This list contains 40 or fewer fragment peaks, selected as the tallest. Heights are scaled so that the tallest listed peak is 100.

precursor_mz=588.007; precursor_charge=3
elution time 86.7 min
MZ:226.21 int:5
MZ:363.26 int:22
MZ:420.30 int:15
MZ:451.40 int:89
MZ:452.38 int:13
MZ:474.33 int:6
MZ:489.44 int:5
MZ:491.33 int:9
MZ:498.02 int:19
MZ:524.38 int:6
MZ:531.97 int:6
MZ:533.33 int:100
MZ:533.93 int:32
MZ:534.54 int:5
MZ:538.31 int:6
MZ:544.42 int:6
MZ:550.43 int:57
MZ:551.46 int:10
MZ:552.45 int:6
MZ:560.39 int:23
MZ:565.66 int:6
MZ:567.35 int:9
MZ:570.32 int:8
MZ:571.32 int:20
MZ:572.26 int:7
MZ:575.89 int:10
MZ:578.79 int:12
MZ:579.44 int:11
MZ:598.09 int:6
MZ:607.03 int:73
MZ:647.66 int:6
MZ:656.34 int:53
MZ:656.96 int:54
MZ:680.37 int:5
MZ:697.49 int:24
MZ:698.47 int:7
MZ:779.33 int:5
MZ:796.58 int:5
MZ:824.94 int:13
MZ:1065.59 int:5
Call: [TMTpro]-EVPSYNAFVK[TMTpro] (confidence 90%)
Modifications: a TMTpro tag on the N-terminus and a TMTpro tag on K10; Molecular formula: C70[13C]14H130N14[15N]4O22; Share of listed intensity explained: 61%; Backbone bonds with an ion: 4 of 9; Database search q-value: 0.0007; Protein: DnaJ heat shock protein family (Hsp40) member C9 (Dnajc9, A0ABK0KXH0); Location: 171-180; Taxon: Rattus norvegicus; Residues whose order the peaks leave open: E1-N6
Identified fragments: 451.40 = y1; 226.21 = y1++; 550.43 = y2; 697.49 = y3; 498.02 = b6++; 1065.59 = b7; 607.03 = b8++; 656.34 = b9++; 680.37 = y3-NH3; 524.38 = b7-H2O++; 598.09 = b8-H2O++; 533.33 = b2 or b7++; 452.38 = y1 13C; 551.46 = y2 13C; 698.47 = y3 13C

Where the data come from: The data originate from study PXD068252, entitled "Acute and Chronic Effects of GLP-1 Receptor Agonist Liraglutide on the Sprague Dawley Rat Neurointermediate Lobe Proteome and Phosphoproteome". The sample comes from Rattus norvegicus. Recorded for this sample: material: neurointermediate lobe of pituitary; strain: Sprague Dawley; fraction: 12. Peptides were produced with trypsin as the protease. Data were collected with CID fragmentation on Orbitrap Fusion Lumos. Fragment tolerance: 0.5 m/z.